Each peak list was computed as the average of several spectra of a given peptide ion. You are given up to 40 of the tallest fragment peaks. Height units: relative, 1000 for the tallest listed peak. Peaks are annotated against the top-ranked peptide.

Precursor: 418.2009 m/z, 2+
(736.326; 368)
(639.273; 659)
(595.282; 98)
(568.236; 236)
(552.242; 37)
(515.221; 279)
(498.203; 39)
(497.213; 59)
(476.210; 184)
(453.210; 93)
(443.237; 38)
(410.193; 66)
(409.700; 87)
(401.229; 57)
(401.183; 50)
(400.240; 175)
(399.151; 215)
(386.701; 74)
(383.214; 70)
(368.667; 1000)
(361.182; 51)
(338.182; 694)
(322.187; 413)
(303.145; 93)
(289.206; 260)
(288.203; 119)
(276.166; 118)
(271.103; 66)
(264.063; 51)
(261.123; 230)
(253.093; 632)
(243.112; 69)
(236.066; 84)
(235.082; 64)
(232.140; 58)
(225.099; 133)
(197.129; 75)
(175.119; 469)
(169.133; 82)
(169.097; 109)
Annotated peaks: 169.097 -> internal PA | 169.133 -> a2+ | 175.119 -> y1+ | 197.129 -> b2+ | 338.182 -> y2+ | 368.667 -> y6++ | 399.151 -> internal PADD | 453.210 -> y3+ | 568.236 -> y4+ | 639.273 -> y5+ | 736.326 -> y6+
ID: VPADDYR
Posterior probability: 99%
Modified residues: none; Chemical formula: C36H54N10O13; Share of listed intensity explained: 52%; Bonds covered: 6 of 6; Source protein: Pyruvate dehydrogenase E1 component (aceE, P0AFG8); Residues whose order the peaks leave open: none

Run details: Sample origin: Escherichia coli. Fragmentation by HCD.